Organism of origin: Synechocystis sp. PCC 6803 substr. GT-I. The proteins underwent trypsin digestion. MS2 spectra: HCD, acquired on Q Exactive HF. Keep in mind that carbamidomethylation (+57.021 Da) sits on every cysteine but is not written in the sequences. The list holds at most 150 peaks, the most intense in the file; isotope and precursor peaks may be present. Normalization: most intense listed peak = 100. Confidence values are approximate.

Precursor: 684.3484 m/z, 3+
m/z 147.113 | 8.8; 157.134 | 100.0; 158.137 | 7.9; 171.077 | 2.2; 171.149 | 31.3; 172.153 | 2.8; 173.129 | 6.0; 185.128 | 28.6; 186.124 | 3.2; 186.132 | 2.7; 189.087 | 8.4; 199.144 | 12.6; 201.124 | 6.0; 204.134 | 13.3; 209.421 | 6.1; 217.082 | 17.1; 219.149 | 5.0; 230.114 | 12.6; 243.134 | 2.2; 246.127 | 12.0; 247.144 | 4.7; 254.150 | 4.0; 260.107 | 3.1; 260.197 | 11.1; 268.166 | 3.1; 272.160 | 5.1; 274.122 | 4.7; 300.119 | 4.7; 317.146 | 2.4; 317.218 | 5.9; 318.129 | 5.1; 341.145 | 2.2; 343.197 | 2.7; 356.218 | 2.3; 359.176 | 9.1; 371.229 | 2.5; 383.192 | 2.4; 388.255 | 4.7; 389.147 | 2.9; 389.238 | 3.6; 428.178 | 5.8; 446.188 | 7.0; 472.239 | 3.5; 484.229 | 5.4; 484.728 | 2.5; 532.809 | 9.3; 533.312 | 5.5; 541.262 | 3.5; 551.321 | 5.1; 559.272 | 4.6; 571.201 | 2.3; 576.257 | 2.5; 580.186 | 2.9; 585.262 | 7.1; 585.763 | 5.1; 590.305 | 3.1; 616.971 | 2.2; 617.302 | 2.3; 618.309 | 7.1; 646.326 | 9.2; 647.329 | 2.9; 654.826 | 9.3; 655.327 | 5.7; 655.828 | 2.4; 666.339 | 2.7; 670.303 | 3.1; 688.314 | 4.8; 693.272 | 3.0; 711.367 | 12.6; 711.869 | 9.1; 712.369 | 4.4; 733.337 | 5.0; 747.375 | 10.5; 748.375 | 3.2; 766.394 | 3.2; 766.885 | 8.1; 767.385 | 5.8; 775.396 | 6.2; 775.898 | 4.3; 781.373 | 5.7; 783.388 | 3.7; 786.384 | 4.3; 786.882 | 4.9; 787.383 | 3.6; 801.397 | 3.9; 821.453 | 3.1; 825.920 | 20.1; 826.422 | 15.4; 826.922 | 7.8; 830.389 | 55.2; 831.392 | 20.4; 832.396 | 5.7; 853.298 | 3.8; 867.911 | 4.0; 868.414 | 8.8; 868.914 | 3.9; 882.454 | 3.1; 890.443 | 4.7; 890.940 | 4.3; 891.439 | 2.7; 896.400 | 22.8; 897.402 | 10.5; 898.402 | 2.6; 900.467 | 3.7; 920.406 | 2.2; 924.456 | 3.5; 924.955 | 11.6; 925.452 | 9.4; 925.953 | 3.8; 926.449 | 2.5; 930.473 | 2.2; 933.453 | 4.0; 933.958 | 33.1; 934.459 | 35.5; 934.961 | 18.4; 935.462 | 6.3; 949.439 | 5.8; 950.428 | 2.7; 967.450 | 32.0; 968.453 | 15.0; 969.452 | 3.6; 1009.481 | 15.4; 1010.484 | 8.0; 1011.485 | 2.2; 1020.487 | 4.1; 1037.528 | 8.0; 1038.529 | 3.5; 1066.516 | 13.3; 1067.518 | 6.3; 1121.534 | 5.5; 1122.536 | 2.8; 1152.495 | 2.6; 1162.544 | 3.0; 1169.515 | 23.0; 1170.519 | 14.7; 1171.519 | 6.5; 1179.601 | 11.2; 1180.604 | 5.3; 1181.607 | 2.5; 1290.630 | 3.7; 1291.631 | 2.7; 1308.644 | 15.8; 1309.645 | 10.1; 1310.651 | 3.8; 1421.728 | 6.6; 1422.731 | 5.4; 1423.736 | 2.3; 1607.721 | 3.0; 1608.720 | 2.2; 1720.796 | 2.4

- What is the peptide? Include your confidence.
  AISETQIELVHPDNDELK
Confidence: confident

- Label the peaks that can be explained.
  y1 (147.113); y2 (260.197); y3 (389.238); y5 (618.309); y6 (733.337); y7 (830.389); y8 (967.450); y8^2+ (484.229); y9 (1066.516); y10 (1179.601); y10^2+ (590.305); y11 (1308.644); y11^2+ (654.826); y12 (1421.728); y12^2+ (711.367); y13^2+ (775.396); y14^2+ (825.920); y15^2+ (890.443); y16^2+ (933.958); b2 (185.128); b3 (272.160); y3-18 (371.229); y8-18 (949.439); y8-17 (950.428); y11-18 (1290.630); y13-18^2+ (766.394); y13-17^2+ (766.885); y16-18^2+ (924.955); b3-18 (254.150); b4-18 (383.192); a2 (157.134); internal IS-28 (173.129); internal SE-28 (189.087); internal IS (201.124); internal SE (217.082); internal TQ (230.114); internal IE (243.134); internal SET-18 (300.119); internal SET (318.129); internal TQI (343.197); internal IEL (356.218); internal SETQ (446.188); internal ETQI (472.239); internal PDNDE (571.201); a2 iso1 (158.137); b2 iso1 (186.132); y8^2+ iso1 (484.728); y11^2+ iso1 (655.327); y11^2+ iso2 (655.828); y12^2+ iso1 (711.869); y12^2+ iso2 (712.369); y13-17^2+ iso1 (767.385); y13^2+ iso1 (775.898); y14^2+ iso1 (826.422); y14^2+ iso2 (826.922); y7 iso1 (831.392); y7 iso2 (832.396); y15^2+ iso1 (890.940); y15^2+ iso2 (891.439); y16-18^2+ iso1 (925.452); y16-18^2+ iso2 (925.953); y16-18^2+ iso3 (926.449); y16^2+ iso1 (934.459); y16^2+ iso2 (934.961); y16^2+ iso3 (935.462); y8 iso1 (968.453); y8 iso2 (969.452); y9 iso1 (1067.518); y10 iso1 (1180.604); y10 iso2 (1181.607); y11-18 iso1 (1291.631); y11 iso1 (1309.645); y11 iso2 (1310.651); y12 iso1 (1422.731); y12 iso2 (1423.736)